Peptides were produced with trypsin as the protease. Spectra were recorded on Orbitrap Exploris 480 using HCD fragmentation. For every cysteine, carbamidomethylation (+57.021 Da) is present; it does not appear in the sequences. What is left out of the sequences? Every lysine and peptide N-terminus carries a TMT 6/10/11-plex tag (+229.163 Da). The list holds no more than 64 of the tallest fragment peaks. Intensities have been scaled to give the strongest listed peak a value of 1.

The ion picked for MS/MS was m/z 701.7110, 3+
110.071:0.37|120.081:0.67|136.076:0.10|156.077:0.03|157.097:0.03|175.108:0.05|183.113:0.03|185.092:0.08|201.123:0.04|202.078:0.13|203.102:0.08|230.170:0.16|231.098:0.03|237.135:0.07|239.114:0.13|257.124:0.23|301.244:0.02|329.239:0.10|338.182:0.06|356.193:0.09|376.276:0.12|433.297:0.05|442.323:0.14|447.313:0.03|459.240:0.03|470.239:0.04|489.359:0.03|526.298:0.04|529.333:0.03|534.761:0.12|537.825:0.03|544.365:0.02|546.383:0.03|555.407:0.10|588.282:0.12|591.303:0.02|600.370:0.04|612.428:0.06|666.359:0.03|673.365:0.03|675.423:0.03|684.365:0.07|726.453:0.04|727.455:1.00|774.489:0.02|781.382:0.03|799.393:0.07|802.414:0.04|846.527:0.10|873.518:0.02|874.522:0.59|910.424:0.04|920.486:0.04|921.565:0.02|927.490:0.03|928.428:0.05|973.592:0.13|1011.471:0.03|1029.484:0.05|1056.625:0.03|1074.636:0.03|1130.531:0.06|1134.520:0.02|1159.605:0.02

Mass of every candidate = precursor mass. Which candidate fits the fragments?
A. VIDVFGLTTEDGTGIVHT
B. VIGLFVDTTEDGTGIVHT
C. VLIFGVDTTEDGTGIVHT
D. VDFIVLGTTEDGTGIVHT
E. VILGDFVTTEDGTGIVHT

Answer: E
Counting the matched b and y ions gives 12 for A, 13 for B, 13 for C, 11 for D and 16 for E.

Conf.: firm, 99%
Labelled peaks: y2 = 257.12 | y3 = 356.19 | y5 = 526.30 | y7 = 684.37 | y8 = 799.39 | y9 = 928.43 | y10 = 1029.48 | y11 = 1130.53 | b1 = 329.24 | b2 = 442.32 | b3 = 555.41 | b4 = 612.43 | b5 = 727.46 | b6 = 874.52 | b7 = 973.59 | b8 = 1074.64 | y2-H2O = 239.11 | y3-H2O = 338.18 | y7-H2O = 666.36 | y8-H2O = 781.38 | y9-H2O = 910.42 | y10-H2O = 1011.47 | b8-H2O = 1056.63 | a1 = 301.24 | a6 = 846.53 | TT-CO internal = 175.11 | VT-H2O internal = 183.11 | TT-H2O internal = 185.09 | VT internal = 201.12 | TT internal = 203.10 | TE internal = 231.10 | VH internal = 237.14 | H immonium = 110.07 | F immonium = 120.08 | tag ion = 230.17